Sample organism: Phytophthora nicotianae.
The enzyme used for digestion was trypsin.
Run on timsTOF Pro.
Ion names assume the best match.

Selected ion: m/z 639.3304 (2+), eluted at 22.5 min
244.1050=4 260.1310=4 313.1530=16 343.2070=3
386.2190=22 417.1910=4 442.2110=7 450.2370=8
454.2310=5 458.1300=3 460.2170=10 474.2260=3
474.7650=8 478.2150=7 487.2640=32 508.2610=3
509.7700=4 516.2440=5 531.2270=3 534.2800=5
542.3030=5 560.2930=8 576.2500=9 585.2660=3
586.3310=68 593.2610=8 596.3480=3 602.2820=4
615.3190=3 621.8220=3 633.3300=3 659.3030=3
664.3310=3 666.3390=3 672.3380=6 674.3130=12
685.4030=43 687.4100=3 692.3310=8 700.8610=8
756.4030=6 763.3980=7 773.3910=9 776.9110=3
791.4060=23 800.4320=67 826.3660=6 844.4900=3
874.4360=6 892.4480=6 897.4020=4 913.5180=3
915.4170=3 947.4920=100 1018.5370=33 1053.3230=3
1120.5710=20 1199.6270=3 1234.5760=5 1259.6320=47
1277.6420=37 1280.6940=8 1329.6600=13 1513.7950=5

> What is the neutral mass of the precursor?
1276.646 Da [(m/z − 1.00728) × 2].

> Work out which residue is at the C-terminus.
Arginine, R.

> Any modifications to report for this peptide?
No, there is none to report.

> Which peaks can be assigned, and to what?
{"947.4920": "y(8)", "586.3310": "y(5)", "800.4320": "y(7)", "685.4030": "y(6)", "1018.5370": "y(9)", "487.2640": "y(4)", "791.4060": "b(8)", "386.2190": "y(3)", "313.1530": "b(4)-H2O", "674.3130": "b(7)-H2O", "460.2170": "b(5)-H2O", "773.3910": "b(8)-H2O", "692.3310": "b(7)", "560.2930": "y(10)(2+)", "593.2610": "b(6)", "763.3980": "a(8)", "874.4360": "b(9)-H2O", "892.4480": "b(9)", "509.7700": "y(9)(2+)", "343.2070": "y(6)(2+)", "664.3310": "a(7)"}

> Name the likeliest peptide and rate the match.
SATAFDVVTPNR [very high, 99%]

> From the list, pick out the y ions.
y3, y4, y5, y6, y7, y8, y9 and y10.

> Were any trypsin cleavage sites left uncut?
There are none.

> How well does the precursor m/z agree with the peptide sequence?
The calculated value is m/z 639.3279, and the resulting error is +4.0 ppm.

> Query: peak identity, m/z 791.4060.
For m/z 791.4060, the assignment is b(8): the first 8 residues (SATAFDVV), charge 1+.